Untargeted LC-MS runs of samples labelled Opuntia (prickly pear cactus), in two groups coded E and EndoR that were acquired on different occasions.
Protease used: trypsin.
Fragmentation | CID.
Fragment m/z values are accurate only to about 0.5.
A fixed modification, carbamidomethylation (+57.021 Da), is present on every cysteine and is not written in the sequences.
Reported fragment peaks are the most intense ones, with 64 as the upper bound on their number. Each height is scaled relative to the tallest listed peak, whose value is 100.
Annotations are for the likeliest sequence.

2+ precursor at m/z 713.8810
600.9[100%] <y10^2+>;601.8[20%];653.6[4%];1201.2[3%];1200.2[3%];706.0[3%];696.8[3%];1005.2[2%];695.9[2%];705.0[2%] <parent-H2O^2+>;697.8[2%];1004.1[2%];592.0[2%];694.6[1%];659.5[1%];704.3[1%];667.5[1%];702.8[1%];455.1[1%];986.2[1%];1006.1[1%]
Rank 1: IIPVDETQNEIR
Estimated confidence: fairly confident
PTMs: none | Chemical formula: C61H103N17O22 | Calculated monoisotopic mass: 1425.7464 Da | Mass error: +0.8 ppm | Share of listed intensity explained: 65% | Bond coverage: 1 of 11 | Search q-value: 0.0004 | Precursor neutral mass: 1425.747 Da